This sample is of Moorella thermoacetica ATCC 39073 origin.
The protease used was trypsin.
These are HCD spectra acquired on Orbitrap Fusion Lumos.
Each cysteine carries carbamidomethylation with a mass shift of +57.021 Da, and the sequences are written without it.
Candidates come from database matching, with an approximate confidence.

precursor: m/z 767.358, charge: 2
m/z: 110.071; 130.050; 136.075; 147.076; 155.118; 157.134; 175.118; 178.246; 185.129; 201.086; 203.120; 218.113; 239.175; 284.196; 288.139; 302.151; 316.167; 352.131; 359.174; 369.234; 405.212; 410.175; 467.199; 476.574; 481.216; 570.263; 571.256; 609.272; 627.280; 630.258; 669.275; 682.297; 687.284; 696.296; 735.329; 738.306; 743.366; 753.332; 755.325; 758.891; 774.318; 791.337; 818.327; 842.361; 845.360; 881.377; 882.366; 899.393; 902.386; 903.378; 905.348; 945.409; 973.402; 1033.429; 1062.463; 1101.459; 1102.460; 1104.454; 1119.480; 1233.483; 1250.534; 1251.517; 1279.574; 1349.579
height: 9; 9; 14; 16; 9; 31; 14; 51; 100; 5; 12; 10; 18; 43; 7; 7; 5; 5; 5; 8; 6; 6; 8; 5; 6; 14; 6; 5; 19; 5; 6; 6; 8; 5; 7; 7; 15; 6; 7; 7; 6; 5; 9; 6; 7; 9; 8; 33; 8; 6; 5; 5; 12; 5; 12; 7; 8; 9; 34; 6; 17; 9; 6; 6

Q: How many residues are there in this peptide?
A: Peptide length = 15 residues.

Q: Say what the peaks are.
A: 147.076 (y_1 +Q), 218.113 (y_2 +A), 570.263 (y_5 +HSQ), 627.280 (y_6 +G), 842.361 (y_8 +SQ), 899.393 (y_9 +G), 1062.463 (y_10 +Y), 1119.480 (y_11 +G), 1250.534 (y_12 +M), 1349.579 (y_13 +V), 185.129 (b_2 +IA), 284.196 (b_3 +V), 130.050 (y_1-NH3), 201.086 (y_2-NH3), 609.272 (y_6-H2O), 738.306 (y_7-NH3), 881.377 (y_9-H2O), 882.366 (y_9-NH3), 1101.459 (y_11-H2O), 1102.460 (y_11-NH3), 1233.483 (y_12-NH3), 157.134 (a_2), 288.139 (VMG internal), 302.151 (AVM internal), 352.131 (MGY internal), 359.174 (AVMG internal), 410.175 (SQGH internal), 110.071 (H immonium), 136.075 (Y immonium)

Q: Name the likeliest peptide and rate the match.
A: IAVMGYGSQGHSQAQ
ID confidence: 99%

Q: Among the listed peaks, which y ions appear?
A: y1, y2, y5, y6, y8, y9, y10, y11, y12 and y13.

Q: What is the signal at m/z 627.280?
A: Ion y_6 is the peak at m/z 627.280: the last 6 residues (GHSQAQ), charge 1+.

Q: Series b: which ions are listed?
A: b2 and b3.

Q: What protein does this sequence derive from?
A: Ketol-acid reductoisomerase (NADP(+)) (ilvC, Q2RIS6), residues 20 to 34 (other genes whose proteins hold it: 2).